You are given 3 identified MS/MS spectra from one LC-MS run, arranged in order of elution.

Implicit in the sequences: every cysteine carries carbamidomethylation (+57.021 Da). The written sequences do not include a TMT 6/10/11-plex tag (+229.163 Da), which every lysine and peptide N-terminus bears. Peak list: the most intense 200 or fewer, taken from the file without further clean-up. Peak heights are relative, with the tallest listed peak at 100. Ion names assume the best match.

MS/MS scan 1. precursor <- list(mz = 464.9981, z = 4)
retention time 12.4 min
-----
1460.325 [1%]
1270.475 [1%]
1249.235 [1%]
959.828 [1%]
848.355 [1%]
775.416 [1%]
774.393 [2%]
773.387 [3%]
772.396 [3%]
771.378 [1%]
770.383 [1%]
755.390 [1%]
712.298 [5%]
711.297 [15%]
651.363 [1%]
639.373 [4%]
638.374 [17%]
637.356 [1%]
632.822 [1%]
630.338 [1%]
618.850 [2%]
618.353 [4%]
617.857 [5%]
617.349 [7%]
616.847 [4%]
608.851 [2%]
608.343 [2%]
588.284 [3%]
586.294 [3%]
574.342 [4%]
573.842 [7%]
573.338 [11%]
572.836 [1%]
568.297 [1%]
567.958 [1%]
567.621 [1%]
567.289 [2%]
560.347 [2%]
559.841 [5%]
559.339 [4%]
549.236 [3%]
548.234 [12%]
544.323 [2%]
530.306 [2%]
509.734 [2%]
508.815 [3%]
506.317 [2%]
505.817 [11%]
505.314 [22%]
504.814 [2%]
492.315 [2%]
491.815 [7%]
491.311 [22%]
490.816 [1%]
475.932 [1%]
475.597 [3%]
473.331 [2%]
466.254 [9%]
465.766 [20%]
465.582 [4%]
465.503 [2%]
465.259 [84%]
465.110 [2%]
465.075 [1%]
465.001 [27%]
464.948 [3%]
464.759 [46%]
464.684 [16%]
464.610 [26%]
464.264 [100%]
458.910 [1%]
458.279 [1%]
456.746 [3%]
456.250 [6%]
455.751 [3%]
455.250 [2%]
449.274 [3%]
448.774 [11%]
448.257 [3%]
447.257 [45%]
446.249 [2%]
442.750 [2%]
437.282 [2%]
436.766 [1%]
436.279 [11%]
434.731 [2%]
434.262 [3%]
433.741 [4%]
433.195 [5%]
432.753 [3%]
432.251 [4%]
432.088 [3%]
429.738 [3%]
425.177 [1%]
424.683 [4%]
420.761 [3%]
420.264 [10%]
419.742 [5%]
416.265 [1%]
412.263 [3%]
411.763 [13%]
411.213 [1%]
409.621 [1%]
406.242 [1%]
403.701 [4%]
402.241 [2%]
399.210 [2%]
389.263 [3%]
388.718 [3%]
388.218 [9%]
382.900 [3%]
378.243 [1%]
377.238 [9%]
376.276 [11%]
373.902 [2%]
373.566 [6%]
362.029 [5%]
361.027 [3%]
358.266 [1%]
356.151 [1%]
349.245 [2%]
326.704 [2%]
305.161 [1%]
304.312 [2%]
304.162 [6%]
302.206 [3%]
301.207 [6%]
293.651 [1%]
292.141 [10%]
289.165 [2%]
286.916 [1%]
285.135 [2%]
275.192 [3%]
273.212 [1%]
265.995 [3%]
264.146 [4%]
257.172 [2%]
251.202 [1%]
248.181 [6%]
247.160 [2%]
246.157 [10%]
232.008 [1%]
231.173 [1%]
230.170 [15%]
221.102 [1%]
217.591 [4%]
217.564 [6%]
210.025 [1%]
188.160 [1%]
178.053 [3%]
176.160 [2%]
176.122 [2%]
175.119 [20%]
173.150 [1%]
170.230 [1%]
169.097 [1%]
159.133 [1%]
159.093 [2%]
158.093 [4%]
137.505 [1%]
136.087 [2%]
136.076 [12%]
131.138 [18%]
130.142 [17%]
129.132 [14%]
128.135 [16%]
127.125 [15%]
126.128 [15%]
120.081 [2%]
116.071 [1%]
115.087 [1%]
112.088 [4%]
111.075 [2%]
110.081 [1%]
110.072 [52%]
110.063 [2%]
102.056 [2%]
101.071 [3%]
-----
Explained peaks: 175.119 y1, 304.162 y2, 548.234 y4, 711.297 y5, 356.151 y5^2, 848.355 y6, 424.683 y6^2, 509.734 y8^2, 420.264 b3^2, 448.774 b4^2, 505.314 b5^2, 382.900 b6^3, 475.597 b8^3, 158.093 y1-17, 465.001 p^4, 102.056 immonium E, 110.072 immonium H, 112.088 immonium R-17, 136.076 immonium Y, 230.170 intact tag, 126.128 reporter ion, 127.125 reporter ion, 128.135 reporter ion, 129.132 reporter ion, 130.142 reporter ion, 131.138 reporter ion, 111.075 immonium H+i, 176.122 y1+i, 231.173 intact tag+i, 449.274 b4^2+i, 475.932 b8^3+i, 505.817 b5^2+i, 506.317 b5^2+2i, 549.236 y4+i, 712.298 y5+i
Peptide matches:
- HKDGLHYDEER [very strong]

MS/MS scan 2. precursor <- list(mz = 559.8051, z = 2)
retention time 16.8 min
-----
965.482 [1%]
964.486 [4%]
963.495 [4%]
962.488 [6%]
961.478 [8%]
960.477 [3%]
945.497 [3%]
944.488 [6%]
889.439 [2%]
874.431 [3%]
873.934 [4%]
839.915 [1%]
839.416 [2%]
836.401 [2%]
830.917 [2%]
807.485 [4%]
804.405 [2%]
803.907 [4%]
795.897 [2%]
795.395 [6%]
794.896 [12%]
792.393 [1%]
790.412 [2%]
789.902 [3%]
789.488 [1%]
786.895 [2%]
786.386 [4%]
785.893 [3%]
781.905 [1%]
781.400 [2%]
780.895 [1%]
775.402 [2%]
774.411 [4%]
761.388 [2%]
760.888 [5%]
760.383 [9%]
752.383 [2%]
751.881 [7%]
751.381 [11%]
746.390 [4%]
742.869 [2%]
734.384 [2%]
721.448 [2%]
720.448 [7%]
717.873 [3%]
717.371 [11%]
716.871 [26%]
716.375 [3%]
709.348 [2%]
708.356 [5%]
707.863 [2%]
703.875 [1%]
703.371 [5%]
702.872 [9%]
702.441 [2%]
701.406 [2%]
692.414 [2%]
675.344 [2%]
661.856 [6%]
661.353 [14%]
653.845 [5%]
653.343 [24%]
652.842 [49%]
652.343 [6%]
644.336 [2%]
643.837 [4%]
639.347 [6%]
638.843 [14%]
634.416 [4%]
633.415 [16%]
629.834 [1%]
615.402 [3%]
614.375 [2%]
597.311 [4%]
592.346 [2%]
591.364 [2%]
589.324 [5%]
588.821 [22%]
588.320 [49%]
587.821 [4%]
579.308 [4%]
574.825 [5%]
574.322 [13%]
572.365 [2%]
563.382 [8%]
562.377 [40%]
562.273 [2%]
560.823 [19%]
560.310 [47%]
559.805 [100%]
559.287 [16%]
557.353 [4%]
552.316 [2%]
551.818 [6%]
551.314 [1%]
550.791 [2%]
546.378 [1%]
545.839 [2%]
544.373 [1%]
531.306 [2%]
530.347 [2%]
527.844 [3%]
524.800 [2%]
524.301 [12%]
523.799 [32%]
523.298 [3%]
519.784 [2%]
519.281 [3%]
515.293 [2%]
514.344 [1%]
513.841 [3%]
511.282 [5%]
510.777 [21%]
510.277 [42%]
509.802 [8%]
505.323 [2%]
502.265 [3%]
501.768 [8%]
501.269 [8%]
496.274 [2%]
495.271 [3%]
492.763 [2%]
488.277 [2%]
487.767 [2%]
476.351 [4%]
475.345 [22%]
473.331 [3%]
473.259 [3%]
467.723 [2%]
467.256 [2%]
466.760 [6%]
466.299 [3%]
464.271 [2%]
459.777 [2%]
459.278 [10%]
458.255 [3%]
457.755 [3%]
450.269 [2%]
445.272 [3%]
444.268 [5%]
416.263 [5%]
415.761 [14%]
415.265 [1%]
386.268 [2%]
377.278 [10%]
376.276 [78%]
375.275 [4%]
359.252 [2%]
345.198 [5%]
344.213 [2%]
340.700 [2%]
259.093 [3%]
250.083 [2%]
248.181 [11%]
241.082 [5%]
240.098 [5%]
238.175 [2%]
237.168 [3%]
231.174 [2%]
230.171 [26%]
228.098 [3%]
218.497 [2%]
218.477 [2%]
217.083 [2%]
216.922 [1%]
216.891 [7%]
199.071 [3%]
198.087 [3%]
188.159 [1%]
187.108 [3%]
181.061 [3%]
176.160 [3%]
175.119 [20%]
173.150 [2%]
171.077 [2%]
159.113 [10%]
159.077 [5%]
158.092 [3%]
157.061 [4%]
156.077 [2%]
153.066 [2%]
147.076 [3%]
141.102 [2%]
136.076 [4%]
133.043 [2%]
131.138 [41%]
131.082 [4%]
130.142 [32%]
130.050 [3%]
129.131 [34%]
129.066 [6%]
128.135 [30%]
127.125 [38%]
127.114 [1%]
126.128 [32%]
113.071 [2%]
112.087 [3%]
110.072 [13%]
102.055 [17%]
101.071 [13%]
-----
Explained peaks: 175.119 y1, 675.344 y6, 774.411 y7, 345.198 b1, 444.268 b2, 557.353 b3, 614.375 b4, 701.406 b5, 944.488 b7, 158.092 y1-17, 559.805 p^2, 101.071 immonium Q, 112.087 immonium R-17, 230.171 intact tag, 126.128 reporter ion, 127.125 reporter ion, 128.135 reporter ion, 129.131 reporter ion, 130.142 reporter ion, 131.138 reporter ion, 231.174 intact tag+i, 445.272 b2+i, 560.310 p^2+i, 945.497 b7+i
Peptide matches:
- DVIGSQDR [strong]
Probably co-isolated: NEKSEEEQSSASVK (4+), giving 376.276 y1, 473.259 b2, 475.345 y2, 562.377 y3, 633.415 y4, 720.448 y5, 807.485 y6

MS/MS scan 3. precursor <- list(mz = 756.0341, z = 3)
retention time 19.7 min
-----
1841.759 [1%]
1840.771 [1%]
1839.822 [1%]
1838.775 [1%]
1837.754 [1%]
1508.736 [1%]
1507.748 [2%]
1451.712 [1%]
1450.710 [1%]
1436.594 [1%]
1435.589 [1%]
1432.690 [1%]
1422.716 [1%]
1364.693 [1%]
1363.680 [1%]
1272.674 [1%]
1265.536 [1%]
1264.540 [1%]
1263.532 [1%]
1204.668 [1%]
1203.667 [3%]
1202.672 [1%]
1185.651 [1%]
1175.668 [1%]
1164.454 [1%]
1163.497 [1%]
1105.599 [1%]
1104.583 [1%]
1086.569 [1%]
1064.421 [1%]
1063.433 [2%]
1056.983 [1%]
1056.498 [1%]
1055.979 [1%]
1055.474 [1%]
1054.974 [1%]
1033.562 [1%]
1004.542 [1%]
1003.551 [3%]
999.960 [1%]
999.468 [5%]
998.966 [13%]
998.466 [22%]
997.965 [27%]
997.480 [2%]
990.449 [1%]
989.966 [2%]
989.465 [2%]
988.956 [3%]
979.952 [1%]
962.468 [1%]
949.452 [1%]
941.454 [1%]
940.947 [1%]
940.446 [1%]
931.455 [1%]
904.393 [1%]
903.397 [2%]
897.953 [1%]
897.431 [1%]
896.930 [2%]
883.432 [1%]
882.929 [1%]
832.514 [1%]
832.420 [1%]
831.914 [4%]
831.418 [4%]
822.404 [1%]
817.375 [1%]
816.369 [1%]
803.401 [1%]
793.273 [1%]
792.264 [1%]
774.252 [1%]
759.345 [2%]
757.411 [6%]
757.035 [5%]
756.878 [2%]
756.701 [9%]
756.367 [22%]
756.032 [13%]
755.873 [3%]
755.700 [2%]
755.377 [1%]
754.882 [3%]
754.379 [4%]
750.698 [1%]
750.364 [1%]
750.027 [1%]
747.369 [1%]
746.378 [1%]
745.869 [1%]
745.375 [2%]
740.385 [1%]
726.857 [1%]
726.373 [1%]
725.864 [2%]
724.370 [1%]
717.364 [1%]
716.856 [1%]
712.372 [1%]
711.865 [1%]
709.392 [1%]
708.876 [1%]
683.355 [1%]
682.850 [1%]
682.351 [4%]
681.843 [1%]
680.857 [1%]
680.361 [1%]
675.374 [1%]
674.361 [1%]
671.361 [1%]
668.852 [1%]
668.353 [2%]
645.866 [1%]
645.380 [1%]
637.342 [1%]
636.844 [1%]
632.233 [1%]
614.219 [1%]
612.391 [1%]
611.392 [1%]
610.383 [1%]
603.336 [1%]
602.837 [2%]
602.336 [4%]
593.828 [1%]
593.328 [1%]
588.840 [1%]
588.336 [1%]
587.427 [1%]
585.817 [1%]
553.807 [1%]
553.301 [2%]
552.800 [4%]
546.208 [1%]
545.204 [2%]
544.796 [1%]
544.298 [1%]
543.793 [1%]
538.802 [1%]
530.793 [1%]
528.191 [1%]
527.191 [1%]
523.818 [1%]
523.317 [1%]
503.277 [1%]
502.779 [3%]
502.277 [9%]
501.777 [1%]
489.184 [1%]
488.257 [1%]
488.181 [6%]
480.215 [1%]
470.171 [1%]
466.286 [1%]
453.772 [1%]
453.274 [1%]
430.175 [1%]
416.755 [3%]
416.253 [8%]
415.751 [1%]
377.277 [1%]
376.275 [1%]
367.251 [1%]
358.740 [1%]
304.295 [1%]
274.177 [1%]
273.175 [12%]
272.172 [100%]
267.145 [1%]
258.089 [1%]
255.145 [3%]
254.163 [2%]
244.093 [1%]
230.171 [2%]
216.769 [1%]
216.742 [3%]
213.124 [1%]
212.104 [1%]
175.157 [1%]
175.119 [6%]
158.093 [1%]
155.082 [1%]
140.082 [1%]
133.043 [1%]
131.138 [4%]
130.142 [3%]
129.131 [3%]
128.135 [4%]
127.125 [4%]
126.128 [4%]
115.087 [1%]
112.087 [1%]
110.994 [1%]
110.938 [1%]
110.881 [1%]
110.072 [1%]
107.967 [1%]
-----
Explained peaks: 175.119 y1, 272.172 y2, 759.345 y7, 816.369 y8, 903.397 y9, 1063.433 y10, 1263.532 y12, 1435.589 y14, 587.427 b1, 358.740 b2^2, 416.253 b3^2, 1003.551 b5, 502.277 b5^2, 1104.583 b6, 552.800 b6^2, 1203.667 b7, 602.336 b7^2, 1363.680 b8, 682.351 b8^2, 1450.710 b9, 725.864 b9^2, 1507.748 b10, 754.379 b10^2, 831.418 b12^2, 896.930 b13^2, 940.446 b14^2, 997.965 b15^2, 158.093 y1-17, 254.163 y2-18, 255.145 y2-17, 543.793 b6-18^2, 1185.651 b7-18, 593.328 b7-18^2, 716.856 b9-18^2, 745.375 b10-18^2, 822.404 b12-18^2, 931.455 b14-18^2, 988.956 b15-18^2, 1175.668 a7, 750.027 p-18^3, 750.364 p-17^3, 756.032 p^3, 155.082 int(GP), 212.104 int(GPG), 488.181 int(PGMSD), 112.087 immonium R-17, 133.043 immonium C(cam), 230.171 intact tag, 126.128 reporter ion, 127.125 reporter ion, 128.135 reporter ion, 129.131 reporter ion, 130.142 reporter ion, 131.138 reporter ion, 273.175 y2+i, 274.177 y2+2i, 416.755 b3^2+i, 489.184 int(PGMSD)+i, 502.779 b5^2+i, 503.277 b5^2+2i, 544.298 b6-18^2+i, 544.796 b6-18^2+2i, 553.301 b6^2+i, 553.807 b6^2+2i, 593.828 b7-18^2+i, 602.837 b7^2+i, 603.336 b7^2+2i, 682.850 b8^2+i, 683.355 b8^2+2i, 717.364 b9-18^2+i, 750.698 p-17^3+i, 754.882 b10^2+i, 755.377 b10^2+2i, 756.367 p^3+i, 756.701 p^3+2i, 757.035 p^3+3i, 817.375 y8+i, 831.914 b12^2+i, 832.420 b12^2+2i, 897.431 b13^2+i, 904.393 y9+i, 940.947 b14^2+i, 941.454 b14^2+2i, 989.465 b15-18^2+i, 989.966 b15-18^2+2i, 998.466 b15^2+i, 998.966 b15^2+2i, 999.468 b15^2+3i, 1204.668 b7+i, 1264.540 y12+i, 1265.536 y12+2i, 1364.693 b8+i, 1436.594 y14+i, 1451.712 b9+i
Peptide matches:
- KEDGDTVCSGPGMSDPR [very strong]

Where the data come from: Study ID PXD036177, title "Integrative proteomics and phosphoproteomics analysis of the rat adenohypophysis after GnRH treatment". Organism of origin: Rattus norvegicus. Sample conditions: material: adenohypophysis; multiplexed conditions: negative control and GnRH (gonadorelin) treated. The proteins had been digested by trypsin. The mass spectrometer used was Q Exactive HF, with HCD as the fragmentation method.